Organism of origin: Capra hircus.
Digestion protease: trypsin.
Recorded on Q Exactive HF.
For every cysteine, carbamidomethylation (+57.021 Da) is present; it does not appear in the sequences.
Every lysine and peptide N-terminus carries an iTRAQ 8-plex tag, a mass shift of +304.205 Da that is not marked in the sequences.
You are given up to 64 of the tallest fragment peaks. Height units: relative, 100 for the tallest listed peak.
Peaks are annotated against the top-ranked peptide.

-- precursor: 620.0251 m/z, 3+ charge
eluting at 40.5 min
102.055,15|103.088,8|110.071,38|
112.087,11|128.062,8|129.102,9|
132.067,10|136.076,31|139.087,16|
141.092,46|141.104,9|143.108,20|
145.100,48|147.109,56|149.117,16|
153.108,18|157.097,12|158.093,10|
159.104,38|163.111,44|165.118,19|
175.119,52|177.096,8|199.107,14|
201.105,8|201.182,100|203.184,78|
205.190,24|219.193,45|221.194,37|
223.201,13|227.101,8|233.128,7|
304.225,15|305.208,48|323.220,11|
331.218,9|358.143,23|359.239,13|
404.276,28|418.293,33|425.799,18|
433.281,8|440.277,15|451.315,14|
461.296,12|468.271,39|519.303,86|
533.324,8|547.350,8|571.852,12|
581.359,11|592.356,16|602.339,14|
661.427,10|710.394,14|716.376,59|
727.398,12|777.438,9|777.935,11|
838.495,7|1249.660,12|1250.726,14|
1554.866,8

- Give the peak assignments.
  E immonium (102.055) | R-NH3 immonium (112.087) | Y immonium (136.076) | y1-NH3 (158.093) | y1 (175.119) | y3 (359.239) | a1 (440.277) | b1 (468.271) | b4++ (571.852) | b2 (581.359) | b3 (710.394) | y6 (716.376)

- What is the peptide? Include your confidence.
  YLEKPMEIAR
Assignment confidence: 99%
Alternatives: nothing close

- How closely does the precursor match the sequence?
  The deviation from the calculated m/z of 620.0287 is -5.9 ppm.

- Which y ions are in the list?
  y1, y3 and y6.

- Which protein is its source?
  Signal transducer and activator of transcription (A0A8C2P626), residues 94 to 103 (not unique: other genes encoding it, 1).

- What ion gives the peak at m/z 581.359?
  The signal at m/z 581.359 corresponds to b2, namely the first 2 residues (YL), charge 1+.